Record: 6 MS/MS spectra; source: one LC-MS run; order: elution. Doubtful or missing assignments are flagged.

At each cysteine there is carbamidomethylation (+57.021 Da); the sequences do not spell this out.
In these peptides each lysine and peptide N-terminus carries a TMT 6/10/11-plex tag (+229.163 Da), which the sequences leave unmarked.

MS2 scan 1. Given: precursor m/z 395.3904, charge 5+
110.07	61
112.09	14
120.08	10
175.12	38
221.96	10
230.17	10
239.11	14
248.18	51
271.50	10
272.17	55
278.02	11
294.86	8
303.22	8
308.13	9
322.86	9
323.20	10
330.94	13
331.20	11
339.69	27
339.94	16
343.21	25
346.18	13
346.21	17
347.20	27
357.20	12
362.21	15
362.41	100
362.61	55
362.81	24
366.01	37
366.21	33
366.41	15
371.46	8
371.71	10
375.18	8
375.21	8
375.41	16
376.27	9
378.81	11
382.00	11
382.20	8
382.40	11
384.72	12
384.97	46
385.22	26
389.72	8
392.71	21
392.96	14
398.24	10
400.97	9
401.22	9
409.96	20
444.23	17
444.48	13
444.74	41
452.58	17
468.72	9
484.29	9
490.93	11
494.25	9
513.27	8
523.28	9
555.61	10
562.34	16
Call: THS[+79.9663]PDTHYRPEPAR
How sure: toss-up, 60%
Alternative assignments: T[+79.9663]HSPDTHYRPEPAR (long shot, 25%)
Localization is not certain.
From protein: Tight junction protein ZO-2a isoform X1 (tjp2a, A0A8M3B637); Residues: 339-352; Species: Danio rerio
Annotated peaks for the first candidate:
m/z 110.07: immonium H
m/z 112.09: immonium R-NH3
m/z 175.12: y1
m/z 230.17: whole tag
m/z 303.22: a1
m/z 343.21: y3
m/z 444.74: y7²⁺
m/z 494.25: b7-H3PO4²⁺
m/z 513.27: y8²⁺

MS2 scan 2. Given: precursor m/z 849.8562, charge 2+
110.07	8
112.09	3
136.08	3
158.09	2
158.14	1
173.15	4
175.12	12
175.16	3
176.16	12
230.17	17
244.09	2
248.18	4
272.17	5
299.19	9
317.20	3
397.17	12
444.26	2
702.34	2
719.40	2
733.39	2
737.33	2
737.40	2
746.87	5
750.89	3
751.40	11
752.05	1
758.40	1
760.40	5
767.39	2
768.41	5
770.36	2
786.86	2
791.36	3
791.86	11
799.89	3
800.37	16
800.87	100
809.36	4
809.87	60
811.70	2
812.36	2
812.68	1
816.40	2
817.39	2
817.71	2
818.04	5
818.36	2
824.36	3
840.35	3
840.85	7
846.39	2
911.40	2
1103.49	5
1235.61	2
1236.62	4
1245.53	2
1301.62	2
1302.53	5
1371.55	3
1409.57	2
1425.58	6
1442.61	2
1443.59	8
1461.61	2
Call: S[+79.9663]GGGGYSSGGGGGYNR
How sure: very likely, 90%
Bonds covered: 6 of 15; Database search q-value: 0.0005; From protein: Cold-inducible RNA-binding protein A (cirbpa, Q566W6); Residues: 146-161; Species: Danio rerio
Annotated peaks:
m/z 112.09: immonium R-NH3
m/z 136.08: immonium Y
m/z 158.09: y1-NH3
m/z 175.12: y1
m/z 230.17: whole tag
m/z 397.17: b1
m/z 737.33: y8
m/z 800.87: p-H3PO4²⁺
m/z 824.36: y9
m/z 840.85: p-H2O²⁺
m/z 911.40: y10
m/z 1245.53: y14
m/z 1302.53: y15

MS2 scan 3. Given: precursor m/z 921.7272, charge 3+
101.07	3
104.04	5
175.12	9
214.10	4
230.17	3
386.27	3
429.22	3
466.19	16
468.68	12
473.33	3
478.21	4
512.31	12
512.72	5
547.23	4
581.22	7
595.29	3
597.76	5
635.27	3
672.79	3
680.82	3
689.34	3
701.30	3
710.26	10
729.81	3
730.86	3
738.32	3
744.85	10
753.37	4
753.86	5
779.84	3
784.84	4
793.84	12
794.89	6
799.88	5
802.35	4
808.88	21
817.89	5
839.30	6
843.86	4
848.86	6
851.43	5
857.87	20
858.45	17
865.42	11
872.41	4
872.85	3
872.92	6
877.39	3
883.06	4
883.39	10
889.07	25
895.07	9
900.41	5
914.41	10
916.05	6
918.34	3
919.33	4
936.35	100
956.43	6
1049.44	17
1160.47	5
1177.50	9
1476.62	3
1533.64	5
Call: RGS[+79.9663]GSSNSSTGGGGQQLPEEDCMR
How sure: toss-up, 45%
Alternative assignments: RGSGS[+79.9663]SNSSTGGGGQQLPEEDCMR (long shot, 25%); RGSGSS[+79.9663]NSSTGGGGQQLPEEDCMR (long shot, 25%)
Localization is not certain.
From protein: Polyisoprenoid diphosphate/phosphate phosphohydrolase PLPP6 (plpp6, Q5TZ07); Residues: 65-88; Species: Danio rerio
Annotated peaks for the first candidate:
m/z 101.07: immonium Q
m/z 175.12: y1
m/z 230.17: whole tag
m/z 386.27: b1
m/z 429.22: b7-H3PO4²⁺
m/z 466.19: y3
m/z 468.68: y7²⁺
m/z 478.21: b7²⁺
m/z 512.31: b3-H3PO4
m/z 512.72: b8-H2O²⁺
m/z 581.22: y4
m/z 595.29: b11-H3PO4²⁺
m/z 635.27: b11-H2O²⁺
m/z 672.79: b12²⁺
m/z 680.82: b14-H3PO4²⁺
m/z 701.30: b13²⁺
m/z 710.26: y5
m/z 729.81: b14²⁺
m/z 744.85: b15-H3PO4²⁺
m/z 784.84: b15-H2O²⁺
m/z 793.84: b15²⁺
m/z 808.88: b16-H3PO4²⁺
m/z 839.30: y6
m/z 848.86: b16-H2O²⁺
m/z 857.87: b16²⁺
m/z 865.42: b17-H3PO4²⁺
m/z 889.07: p-H3PO4³⁺
m/z 914.41: b17²⁺
m/z 916.05: p-NH3³⁺
m/z 918.34: y7-H2O
m/z 919.33: y7-NH3
m/z 936.35: y7
m/z 1049.44: y8
m/z 1160.47: y9-NH3
m/z 1177.50: y9
m/z 1476.62: y13
m/z 1533.64: y14

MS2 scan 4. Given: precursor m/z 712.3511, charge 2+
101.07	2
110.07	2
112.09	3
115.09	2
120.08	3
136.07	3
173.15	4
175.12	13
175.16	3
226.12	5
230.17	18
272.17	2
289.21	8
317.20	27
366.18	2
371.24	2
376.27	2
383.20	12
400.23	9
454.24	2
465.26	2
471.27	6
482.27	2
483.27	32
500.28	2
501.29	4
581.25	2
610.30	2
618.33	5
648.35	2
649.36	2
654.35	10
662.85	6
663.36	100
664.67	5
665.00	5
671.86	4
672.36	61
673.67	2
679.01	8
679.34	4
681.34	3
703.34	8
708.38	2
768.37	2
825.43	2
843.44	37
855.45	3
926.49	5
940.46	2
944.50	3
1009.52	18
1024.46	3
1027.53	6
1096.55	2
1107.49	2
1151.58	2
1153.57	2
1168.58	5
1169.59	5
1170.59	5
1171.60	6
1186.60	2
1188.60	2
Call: SPS[+79.9663]PQFAPQR
How sure: near certain, 99%
Bonds covered: 6 of 9; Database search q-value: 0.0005; From protein: Protein Shroom2 isoform X1 (shroom2a, A0A8M6YZQ7); Residues: 1257-1266; Species: Danio rerio
Annotated peaks:
m/z 101.07: immonium Q
m/z 112.09: immonium R-NH3
m/z 120.08: immonium F
m/z 175.12: y1
m/z 226.12: int(PQ)
m/z 230.17: whole tag
m/z 289.21: a1
m/z 317.20: b1
m/z 383.20: y3-NH3
m/z 400.23: y3
m/z 454.24: y4-NH3
m/z 471.27: y4
m/z 483.27: b3-H3PO4
m/z 581.25: b3
m/z 618.33: y5
m/z 663.36: p-H3PO4²⁺
m/z 703.34: p-H2O²⁺
m/z 708.38: b5-H3PO4
m/z 843.44: y7
m/z 855.45: b6-H3PO4
m/z 926.49: b7-H3PO4
m/z 1009.52: y9-H3PO4
m/z 1024.46: b7
m/z 1107.49: y9

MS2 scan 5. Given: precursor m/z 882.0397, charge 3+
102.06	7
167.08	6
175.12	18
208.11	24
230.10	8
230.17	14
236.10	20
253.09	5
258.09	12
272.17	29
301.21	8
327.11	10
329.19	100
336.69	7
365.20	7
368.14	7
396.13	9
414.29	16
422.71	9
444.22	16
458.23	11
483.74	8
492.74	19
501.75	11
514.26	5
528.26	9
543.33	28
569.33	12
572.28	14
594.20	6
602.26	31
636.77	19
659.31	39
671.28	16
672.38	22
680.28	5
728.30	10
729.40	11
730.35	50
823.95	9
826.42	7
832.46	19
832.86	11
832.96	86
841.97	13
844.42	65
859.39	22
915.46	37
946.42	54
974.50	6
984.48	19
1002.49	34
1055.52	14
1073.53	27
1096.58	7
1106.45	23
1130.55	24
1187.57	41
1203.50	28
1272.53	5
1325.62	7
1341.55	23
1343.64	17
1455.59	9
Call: ALEEGDASAGGSS[+79.9663]PCSEASQDGPR
How sure: near certain, 98%
Bonds covered: 22 of 23; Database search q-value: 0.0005; From protein: Formin-binding protein 4 (fnbp4, F1QGN0); Residues: 357-380; Species: Danio rerio
Annotated peaks:
m/z 102.06: immonium E
m/z 175.12: y1
m/z 230.10: int(PC-CO)
m/z 230.17: whole tag
m/z 258.09: int(PC)
m/z 272.17: y2
m/z 301.21: b1
m/z 329.19: y3
m/z 414.29: b2
m/z 444.22: y4
m/z 543.33: b3
m/z 572.28: y5
m/z 602.26: y11²⁺
m/z 636.77: y12-H3PO4²⁺
m/z 659.31: y6
m/z 672.38: b4
m/z 680.28: y13-H3PO4²⁺
m/z 729.40: b5
m/z 730.35: y7
m/z 826.42: b6-H2O
m/z 844.42: b6
m/z 859.39: y8
m/z 915.46: b7
m/z 946.42: y9
m/z 974.50: a8
m/z 984.48: b8-H2O
m/z 1002.49: b8
m/z 1055.52: b9-H2O
m/z 1073.53: b9
m/z 1106.45: y10
m/z 1130.55: b10
m/z 1187.57: b11
m/z 1203.50: y11
m/z 1272.53: y12-H3PO4
m/z 1343.64: b13-H3PO4

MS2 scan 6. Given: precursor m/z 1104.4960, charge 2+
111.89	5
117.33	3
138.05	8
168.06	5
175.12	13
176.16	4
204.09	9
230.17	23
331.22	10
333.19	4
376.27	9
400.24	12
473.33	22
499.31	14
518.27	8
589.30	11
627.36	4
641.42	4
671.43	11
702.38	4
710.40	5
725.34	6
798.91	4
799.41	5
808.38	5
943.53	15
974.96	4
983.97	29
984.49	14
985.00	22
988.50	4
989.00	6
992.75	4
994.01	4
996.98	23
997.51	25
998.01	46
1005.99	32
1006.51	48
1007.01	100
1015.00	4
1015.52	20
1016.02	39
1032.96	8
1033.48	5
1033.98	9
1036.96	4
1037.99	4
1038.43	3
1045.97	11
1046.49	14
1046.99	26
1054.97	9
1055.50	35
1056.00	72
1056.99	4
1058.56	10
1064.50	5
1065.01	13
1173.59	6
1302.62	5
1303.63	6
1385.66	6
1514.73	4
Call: TS[+79.9663]VQT[+79.9663]EDDQLIAGQSAR
How sure: near certain, 98%
Bonds covered: 11 of 16; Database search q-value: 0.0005; From protein: Catenin alpha-1 (ctnna1, Q9PVF8); Residues: 654-670; Species: Danio rerio
Annotated peaks:
m/z 175.12: y1
m/z 230.17: whole tag
m/z 331.22: b1
m/z 333.19: y3
m/z 400.24: b2-H3PO4
m/z 499.31: b3-H3PO4
m/z 518.27: y5
m/z 589.30: y6
m/z 627.36: b4-H3PO4
m/z 702.38: y7
m/z 725.34: b4
m/z 808.38: b5-H3PO4
m/z 943.53: y9
m/z 1055.50: p-H3PO4²⁺
m/z 1056.00: p-H3PO4²⁺+i
m/z 1058.56: y10
m/z 1173.59: y11
m/z 1302.62: y12
m/z 1303.63: y12+i
m/z 1385.66: y13-H3PO4

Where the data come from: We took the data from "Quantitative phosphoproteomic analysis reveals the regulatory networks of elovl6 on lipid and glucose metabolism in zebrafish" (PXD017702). This one is from Danio rerio. The sample: material: liver; extract: IMAC phosphopeptide enrichment; tmt mix: wild type and elovl6 knockout livers. The protein sample was treated with trypsin for digestion. MS instrument: Q Exactive Plus | fragmentation: HCD.